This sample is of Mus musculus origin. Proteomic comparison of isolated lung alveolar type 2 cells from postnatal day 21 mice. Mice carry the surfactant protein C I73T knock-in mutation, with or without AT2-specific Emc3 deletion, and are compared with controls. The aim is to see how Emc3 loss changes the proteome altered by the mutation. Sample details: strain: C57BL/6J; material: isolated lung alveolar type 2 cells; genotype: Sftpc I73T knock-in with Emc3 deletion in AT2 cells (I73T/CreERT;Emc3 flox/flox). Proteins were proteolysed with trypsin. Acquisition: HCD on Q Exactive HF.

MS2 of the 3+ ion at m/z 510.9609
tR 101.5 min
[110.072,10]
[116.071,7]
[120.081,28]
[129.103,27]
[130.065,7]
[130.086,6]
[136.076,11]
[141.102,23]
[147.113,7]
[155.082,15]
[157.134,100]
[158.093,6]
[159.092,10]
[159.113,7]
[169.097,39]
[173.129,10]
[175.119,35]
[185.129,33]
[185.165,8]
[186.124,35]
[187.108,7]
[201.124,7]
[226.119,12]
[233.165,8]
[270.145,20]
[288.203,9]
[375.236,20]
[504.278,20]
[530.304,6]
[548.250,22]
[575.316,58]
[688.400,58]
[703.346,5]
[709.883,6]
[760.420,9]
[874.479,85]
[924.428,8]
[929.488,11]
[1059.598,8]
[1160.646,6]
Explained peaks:
m/z 175.119: y1+ +R
m/z 288.203: y2+ +I
m/z 375.236: y3+ +S
m/z 504.278: y4+ +E
m/z 575.316: y5+ +A
m/z 688.400: y6+ +L
m/z 874.479: y7+ +W
m/z 1059.598: y8+ +K(cam)
m/z 530.304: y8++
m/z 1160.646: y9+ +T
m/z 185.129: b2+ +AL
m/z 158.093: y1-NH3+
m/z 157.134: a2+
m/z 159.113: internal-VS-CO
m/z 169.097: internal-VS-H2O
m/z 173.129: internal-SI-CO
m/z 187.108: internal-VS
m/z 201.124: internal-SI
m/z 159.092: imm. W
First choice: ALVSTK(cam)WLAESIR
Est. probability: 0.90
Molecular formula: C69H115N19O20; Cleavages seen: 10 of 12; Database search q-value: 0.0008; Measured neutral mass: 1529.861 Da; Residues the ladder does not order: A1-L2, V3-S4